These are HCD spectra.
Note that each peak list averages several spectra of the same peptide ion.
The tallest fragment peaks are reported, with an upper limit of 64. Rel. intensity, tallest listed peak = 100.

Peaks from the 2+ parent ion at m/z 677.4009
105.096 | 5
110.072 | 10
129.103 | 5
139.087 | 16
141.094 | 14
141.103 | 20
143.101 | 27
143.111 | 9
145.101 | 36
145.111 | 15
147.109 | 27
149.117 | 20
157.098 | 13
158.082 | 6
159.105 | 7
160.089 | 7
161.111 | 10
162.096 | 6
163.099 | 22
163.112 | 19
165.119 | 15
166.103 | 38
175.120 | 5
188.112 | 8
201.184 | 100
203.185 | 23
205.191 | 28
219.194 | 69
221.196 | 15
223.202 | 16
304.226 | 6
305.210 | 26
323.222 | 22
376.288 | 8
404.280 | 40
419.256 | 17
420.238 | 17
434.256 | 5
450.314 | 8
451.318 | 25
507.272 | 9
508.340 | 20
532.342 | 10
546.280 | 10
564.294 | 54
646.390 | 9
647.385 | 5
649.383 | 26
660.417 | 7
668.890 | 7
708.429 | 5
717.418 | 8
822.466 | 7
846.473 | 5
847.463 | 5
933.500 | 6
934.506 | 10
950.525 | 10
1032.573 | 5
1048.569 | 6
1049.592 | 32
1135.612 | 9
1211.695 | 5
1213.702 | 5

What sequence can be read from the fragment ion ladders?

Neutral precursor mass: 1352.787 Da, from m/z 677.4009 at charge 2+.

For the y series, read from the C-terminus and start from water plus a proton (19.018):
y1 451.318: +432.300 = K(+304.21)
y2 508.340: +57.022 = G
y4 708.429: +200.089 = maybe A + E; order not shown
y5 822.466: +114.037 = N
y6 950.525: +128.059 = Q
Subtract the last y ion from the whole peptide (MH+): 403.27 = V with the terminal +304.21

Reading from the N-terminal end, the b series starts at a proton (1.007):
b1 404.280: +403.273 = V with the terminal +304.21
b2 532.342: +128.062 = Q
b3 646.390: +114.048 = N
b4 717.418: +71.028 = A
b5 846.473: +129.055 = E
Remainder from the last b ion to MH+ minus water: 489.31 = maybe G + K(+304.21); order not shown

The assignment is (+304.21)-VQNAEGK(+304.21), and calculation gives its mass as 1352.787 Da.

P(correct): 99%
Annotation: 305.210 whole tag, 376.288 a1, 404.280 b1, 451.318 y1, 508.340 y2, 532.342 b2, 646.390 b3, 647.385 b3 M+1, 668.890 parent-NH3++, 708.429 y4, 717.418 b4, 822.466 y5, 846.473 b5, 847.463 b5 M+1, 933.500 y6-NH3, 950.525 y6